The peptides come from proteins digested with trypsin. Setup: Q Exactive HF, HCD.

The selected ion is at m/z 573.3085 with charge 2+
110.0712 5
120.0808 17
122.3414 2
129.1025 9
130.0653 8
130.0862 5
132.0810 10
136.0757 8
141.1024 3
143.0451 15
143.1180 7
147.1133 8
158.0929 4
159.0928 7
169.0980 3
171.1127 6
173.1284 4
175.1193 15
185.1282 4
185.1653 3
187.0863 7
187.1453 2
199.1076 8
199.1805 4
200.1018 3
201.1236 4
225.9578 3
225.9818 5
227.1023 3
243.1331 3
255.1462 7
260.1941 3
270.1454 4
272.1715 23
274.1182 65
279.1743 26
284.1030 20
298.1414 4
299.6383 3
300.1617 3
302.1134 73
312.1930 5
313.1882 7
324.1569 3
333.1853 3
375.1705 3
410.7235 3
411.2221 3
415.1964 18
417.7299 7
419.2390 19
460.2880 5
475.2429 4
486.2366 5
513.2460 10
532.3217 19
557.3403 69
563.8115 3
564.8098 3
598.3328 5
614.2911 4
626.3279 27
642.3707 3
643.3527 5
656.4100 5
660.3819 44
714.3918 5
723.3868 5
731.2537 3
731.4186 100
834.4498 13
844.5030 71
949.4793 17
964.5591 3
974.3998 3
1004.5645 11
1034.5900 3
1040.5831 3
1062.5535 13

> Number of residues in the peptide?
A total of 9 residues.

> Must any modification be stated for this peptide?
None.

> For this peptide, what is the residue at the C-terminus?
R, that is, arginine.

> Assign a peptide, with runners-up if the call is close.
DWLAQLFPR, 99%

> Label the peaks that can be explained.
731.42 (y6), 302.11 (b2), 844.50 (y7), 274.12 (a2), 660.38 (y5), 272.17 (y2), 284.10 (b2-H2O), 532.32 (y4), 419.24 (y3), 415.20 (b3), 120.08 (immonium F), 175.12 (y1), 159.09 (immonium W), 313.19 (int LAQ), 255.15 (y2-NH3), 643.35 (y5-NH3), 486.24 (b4), 714.39 (y6-NH3), 185.13 (int LA), 158.09 (y1-NH3), 614.29 (b5), 200.10 (int AQ)
Another precursor seems to contribute: DFLHLPPEIVPATLR, charge 3, m/z 573.33; its peaks: 460.29 (y4), 513.25 (b4), 557.34 (y5), 626.33 (b5), 656.41 (y6), 723.39 (b6), 949.48 (b8), 1062.55 (b9)